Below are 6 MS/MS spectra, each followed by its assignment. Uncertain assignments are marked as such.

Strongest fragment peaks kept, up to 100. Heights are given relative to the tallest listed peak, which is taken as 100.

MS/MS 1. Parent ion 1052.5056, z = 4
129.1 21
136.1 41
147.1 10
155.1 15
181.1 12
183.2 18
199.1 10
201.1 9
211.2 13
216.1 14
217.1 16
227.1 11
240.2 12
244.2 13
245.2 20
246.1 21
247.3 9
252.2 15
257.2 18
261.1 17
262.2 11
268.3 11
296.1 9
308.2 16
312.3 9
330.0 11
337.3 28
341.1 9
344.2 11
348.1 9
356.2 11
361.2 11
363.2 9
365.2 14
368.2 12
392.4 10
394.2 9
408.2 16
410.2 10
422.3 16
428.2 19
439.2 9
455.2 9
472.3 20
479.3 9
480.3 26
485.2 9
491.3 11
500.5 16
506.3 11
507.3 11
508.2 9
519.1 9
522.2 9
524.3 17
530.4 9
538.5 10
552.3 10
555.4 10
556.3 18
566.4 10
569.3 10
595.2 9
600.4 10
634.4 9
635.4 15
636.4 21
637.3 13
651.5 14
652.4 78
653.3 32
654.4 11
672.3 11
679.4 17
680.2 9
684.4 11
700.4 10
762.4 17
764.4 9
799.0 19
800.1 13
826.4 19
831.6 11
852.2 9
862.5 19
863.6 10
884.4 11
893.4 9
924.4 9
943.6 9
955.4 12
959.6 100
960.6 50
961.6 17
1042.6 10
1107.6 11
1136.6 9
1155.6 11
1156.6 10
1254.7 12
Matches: none found

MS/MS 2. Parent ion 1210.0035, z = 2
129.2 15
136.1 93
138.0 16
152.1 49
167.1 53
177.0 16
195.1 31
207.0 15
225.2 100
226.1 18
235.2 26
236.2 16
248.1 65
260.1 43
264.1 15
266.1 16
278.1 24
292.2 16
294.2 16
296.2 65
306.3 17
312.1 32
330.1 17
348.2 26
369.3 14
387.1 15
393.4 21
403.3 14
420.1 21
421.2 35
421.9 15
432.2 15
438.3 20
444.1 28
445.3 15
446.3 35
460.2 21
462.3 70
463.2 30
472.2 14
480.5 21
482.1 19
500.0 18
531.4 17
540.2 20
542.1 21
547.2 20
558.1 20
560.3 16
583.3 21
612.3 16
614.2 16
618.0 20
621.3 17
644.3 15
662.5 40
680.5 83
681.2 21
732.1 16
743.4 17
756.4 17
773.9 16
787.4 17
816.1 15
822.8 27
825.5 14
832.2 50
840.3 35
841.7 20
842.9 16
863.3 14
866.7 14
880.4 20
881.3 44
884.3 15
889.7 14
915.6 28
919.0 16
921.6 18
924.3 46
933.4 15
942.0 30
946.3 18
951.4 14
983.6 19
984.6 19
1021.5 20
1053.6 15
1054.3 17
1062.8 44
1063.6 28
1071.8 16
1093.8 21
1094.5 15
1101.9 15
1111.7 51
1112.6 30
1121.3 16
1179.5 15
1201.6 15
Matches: no reliable match

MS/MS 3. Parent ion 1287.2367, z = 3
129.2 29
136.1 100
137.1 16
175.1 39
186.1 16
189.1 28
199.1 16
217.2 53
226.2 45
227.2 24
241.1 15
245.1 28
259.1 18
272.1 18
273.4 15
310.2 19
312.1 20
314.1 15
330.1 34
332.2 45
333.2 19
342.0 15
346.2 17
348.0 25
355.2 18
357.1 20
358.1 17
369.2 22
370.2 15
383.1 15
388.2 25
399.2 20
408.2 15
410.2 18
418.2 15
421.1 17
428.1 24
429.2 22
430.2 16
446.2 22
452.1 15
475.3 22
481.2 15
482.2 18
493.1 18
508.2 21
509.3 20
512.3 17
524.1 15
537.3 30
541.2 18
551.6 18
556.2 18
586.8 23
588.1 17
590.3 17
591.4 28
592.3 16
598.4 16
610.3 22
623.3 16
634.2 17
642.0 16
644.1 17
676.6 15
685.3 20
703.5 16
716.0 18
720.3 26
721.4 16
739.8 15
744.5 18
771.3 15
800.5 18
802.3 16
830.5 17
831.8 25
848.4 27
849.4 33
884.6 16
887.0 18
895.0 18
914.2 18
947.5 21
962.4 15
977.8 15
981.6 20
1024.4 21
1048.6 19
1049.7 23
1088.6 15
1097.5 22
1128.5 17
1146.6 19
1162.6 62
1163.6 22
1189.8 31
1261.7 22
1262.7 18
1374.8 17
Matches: unknown

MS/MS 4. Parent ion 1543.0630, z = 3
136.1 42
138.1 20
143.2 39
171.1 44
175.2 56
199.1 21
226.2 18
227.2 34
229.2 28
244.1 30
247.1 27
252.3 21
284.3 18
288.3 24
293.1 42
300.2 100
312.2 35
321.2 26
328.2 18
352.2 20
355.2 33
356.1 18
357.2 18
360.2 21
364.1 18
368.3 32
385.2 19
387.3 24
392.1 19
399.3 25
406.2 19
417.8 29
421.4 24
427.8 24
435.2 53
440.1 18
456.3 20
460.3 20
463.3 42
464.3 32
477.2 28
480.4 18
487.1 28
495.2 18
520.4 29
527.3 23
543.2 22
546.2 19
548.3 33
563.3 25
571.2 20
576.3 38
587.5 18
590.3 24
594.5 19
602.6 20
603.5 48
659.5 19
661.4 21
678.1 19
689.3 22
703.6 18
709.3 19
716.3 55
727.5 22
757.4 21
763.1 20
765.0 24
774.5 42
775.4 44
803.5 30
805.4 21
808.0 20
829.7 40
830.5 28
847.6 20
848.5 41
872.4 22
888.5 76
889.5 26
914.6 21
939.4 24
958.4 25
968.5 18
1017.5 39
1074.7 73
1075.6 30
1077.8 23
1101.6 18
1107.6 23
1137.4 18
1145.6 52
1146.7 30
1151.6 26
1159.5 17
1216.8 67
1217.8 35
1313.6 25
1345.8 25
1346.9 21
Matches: no reliable match

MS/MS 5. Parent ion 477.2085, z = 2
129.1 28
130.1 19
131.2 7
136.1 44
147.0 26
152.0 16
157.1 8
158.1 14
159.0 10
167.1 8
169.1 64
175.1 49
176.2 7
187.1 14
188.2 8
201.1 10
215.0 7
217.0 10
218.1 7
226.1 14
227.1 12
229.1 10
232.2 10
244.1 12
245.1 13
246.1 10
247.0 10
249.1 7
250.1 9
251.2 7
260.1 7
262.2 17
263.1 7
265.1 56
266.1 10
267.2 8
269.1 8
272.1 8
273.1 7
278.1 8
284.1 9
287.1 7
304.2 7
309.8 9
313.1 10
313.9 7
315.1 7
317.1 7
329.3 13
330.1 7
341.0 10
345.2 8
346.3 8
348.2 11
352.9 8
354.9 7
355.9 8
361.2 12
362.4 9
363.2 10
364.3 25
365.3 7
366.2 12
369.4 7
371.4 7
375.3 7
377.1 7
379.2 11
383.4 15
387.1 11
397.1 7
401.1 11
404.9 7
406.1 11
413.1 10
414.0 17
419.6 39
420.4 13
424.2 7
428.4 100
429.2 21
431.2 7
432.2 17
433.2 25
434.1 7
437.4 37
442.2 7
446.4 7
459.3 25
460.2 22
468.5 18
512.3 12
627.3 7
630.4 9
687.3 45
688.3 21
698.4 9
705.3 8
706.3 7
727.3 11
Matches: unidentified

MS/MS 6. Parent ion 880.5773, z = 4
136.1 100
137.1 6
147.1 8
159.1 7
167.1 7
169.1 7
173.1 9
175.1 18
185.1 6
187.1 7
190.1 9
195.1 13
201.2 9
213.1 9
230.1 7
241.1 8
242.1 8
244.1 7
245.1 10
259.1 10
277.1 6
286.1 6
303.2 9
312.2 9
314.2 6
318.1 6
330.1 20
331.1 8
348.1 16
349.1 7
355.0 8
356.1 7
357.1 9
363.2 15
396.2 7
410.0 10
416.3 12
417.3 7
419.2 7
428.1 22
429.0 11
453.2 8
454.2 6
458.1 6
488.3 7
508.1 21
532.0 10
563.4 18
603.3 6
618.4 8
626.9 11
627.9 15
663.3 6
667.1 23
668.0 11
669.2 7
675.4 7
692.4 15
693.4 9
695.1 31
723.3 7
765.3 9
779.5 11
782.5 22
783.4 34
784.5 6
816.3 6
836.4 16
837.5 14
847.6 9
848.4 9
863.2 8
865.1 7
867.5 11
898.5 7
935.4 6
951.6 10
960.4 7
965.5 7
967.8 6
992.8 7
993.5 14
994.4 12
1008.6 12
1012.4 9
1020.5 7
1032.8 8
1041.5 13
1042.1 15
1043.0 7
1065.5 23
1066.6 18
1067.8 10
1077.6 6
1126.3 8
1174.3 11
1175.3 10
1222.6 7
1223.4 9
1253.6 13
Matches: {"SDDTSDEDFVEEAGEEDGGS[+79.9663]DGMGGDGSEFLQR": "high", "SDDTS[+79.9663]DEDFVEEAGEEDGGSDGMGGDGSEFLQR": "very low"}
Mods: phosphorylation on S20 | Calculated mass: 3518.2737 Da | Residues the ladder does not order: S1-D3, S5-D21, G22-M23
Ions assigned for the first candidate: y1 (175.1); b2-H2O (185.1); y2 (303.2); b3 (318.1); y3 (416.3); b4 (419.2); b5-H2O (488.3); y4 (563.4); y5-NH3 (675.4); y5 (692.4); y5 13C (693.4); y6 (779.5); y7 (836.4); y18-H3PO4(2+) (898.5); y8 (951.6); y9 (1008.6); y10 (1065.5); y10 13C (1066.6); y12 (1253.6)

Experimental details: The sample derives from Mus musculus. Spectra from Orbitrap Fusion Lumos. Fragments were measured at unit resolution, so match them within 0.5 m/z.